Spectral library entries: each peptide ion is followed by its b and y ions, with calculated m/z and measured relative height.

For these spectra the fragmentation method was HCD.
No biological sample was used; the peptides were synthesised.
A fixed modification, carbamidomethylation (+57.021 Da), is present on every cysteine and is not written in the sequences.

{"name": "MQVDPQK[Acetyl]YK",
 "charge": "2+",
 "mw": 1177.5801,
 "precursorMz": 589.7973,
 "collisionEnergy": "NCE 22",
 "mz": [147.113, 260.106, 310.176, 353.200, 359.175, 460.248, 474.202, 480.282, 524.277, 608.340, 699.313, 705.393, 820.420, 869.419, 919.488, 1032.482, 1047.547],
 "I": [3.00, 85.01, 6.00, 3.00, 22.00, 2.00, 18.01, 3.00, 13.00, 1.00, 1.00, 50.00, 49.00, 4.00, 100.00, 3.00, 6.00],
 "ann": ["y1", "b2", "y2", "y5++", "b3", "y7++", "b4", "y3", "y8++", "y4", "b6", "y5", "y6", "b7", "y7", "b8", "y8"]}

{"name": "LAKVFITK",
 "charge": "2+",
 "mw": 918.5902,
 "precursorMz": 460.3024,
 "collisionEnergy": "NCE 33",
 "mz": [147.113, 185.128, 248.160, 313.223, 361.245, 368.242, 387.250, 403.760, 412.292, 508.313, 559.360, 607.381, 735.476, 806.513],
 "I": [75.00, 37.01, 75.98, 7.00, 31.01, 42.99, 4.00, 42.99, 25.00, 64.99, 32.01, 100.00, 77.98, 68.99],
 "ann": ["y1", "b2", "y2", "b3", "y3", "y6++", "b7++", "y7++", "b4", "y4", "b5", "y5", "y6", "y7"]}

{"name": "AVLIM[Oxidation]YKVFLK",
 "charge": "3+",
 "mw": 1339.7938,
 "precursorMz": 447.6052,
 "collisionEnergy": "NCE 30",
 "mz": [147.113, 171.113, 260.197, 407.265, 472.767, 506.334, 529.309, 585.851, 634.429, 635.386, 797.492, 944.527],
 "I": [30.00, 48.00, 14.00, 13.00, 50.98, 15.00, 71.00, 100.00, 10.00, 13.00, 38.99, 52.98],
 "ann": ["y1", "b2", "y2", "y3", "y7++", "y4", "y8++", "y9++", "y5", "y10++", "y6", "y7"]}

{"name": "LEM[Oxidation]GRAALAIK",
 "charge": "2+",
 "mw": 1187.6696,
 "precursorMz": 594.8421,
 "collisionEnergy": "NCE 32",
 "mz": [147.113, 243.134, 260.197, 331.234, 373.187, 429.729, 465.247, 473.779, 538.300, 745.366, 858.450, 929.487, 1042.571],
 "I": [96.00, 16.00, 36.01, 18.99, 6.00, 17.00, 18.99, 13.00, 15.00, 12.00, 23.00, 100.00, 35.01],
 "ann": ["y1", "b2", "y2", "y3", "b7++", "b8++", "b9++", "y9++", "y10++", "b7", "b8", "b9", "b10"]}

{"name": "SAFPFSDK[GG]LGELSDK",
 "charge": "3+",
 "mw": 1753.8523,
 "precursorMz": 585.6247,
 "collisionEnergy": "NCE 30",
 "mz": [147.113, 159.076, 262.140, 306.145, 349.172, 462.256, 502.275, 559.788, 591.298, 603.304, 648.320, 676.838, 725.365, 761.404, 798.899, 1003.542, 1118.569, 1205.601, 1352.669],
 "I": [3.00, 14.00, 4.00, 7.00, 8.00, 8.00, 2.00, 1.00, 4.00, 4.00, 28.00, 9.00, 100.00, 9.00, 26.00, 4.00, 3.00, 9.00, 3.00],
 "ann": ["y1", "b2", "y2", "b3", "y3", "y4", "y8++", "y9++", "y5", "y10++", "y6", "y11++", "y12++", "y7", "y13++", "y8", "y9", "y10", "y11"]}

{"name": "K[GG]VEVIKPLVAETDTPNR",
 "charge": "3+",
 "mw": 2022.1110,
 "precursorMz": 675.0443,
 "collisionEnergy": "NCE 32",
 "mz": [175.119, 342.214, 386.215, 471.256, 487.262, 570.325, 602.289, 606.815, 670.862, 683.409, 703.337, 832.380, 841.460, 903.417, 1002.485, 1115.569, 1212.622],
 "I": [18.99, 28.00, 20.00, 13.00, 75.00, 18.99, 27.00, 10.00, 20.00, 31.01, 66.99, 45.00, 18.99, 100.00, 42.99, 15.00, 87.99],
 "ann": ["y1", "b2", "y3", "b3", "y4", "b4", "y5", "y11++", "y12++", "b5", "y6", "y7", "y15++", "y8", "y9", "y10", "y11"]}